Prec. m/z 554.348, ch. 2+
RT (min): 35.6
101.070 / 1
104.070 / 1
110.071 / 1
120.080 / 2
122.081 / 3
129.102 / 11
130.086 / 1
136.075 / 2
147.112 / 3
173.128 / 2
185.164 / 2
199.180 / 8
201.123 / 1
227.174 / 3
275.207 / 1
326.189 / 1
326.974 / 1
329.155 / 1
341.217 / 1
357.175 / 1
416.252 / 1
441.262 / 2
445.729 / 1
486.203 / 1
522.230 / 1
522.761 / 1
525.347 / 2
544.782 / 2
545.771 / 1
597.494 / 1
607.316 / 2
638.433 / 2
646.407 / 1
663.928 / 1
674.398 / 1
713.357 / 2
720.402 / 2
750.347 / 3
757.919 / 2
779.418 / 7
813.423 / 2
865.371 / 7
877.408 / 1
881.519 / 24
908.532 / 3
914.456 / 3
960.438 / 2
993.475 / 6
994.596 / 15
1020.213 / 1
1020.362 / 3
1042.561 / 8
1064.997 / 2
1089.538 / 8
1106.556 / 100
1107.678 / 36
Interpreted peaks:
110.071	imm H
129.102	y(1)-H2O
130.086	y(1)-NH3
147.112	y(1)
199.180	a(2)
227.174	b(2)
275.207	y(2)
341.217	b(3)
357.175	LNE internal
441.262	y(7)²⁺
525.347	y(4)
638.433	y(5)
720.402	b(6)
881.519	y(7)
994.596	y(8)
1107.678	precursor
Best candidate: ILNEIHIKK 0.99
Mods: none; Monoisotopic mass: 1106.6812 Da; Matched intensity: 37%; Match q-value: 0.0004; From protein: Alpha-1,3-mannosyl-glycoprotein 4-beta-N-acetylglucosaminyltransferase A (MGAT4A, Q9UM21); Location: 524-532; Taxon: Homo sapiens; Observed mass: 1106.681 Da

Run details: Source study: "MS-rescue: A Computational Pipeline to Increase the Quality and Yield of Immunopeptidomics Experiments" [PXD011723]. Sample organism: Homo sapiens. Recorded for this sample: strain: Jurkat; material: cells; health: T-cell acute lymphoblastic leukemia; treatment: lysis with sodium deoxycholate; dose: 0.25% (w/v); extract: HLA class I immunoprecipitation (W6/32); fraction: pooled even fractions. The spectra come from peptides that were not subjected to protease digestion. Which instrument? Orbitrap Fusion Lumos.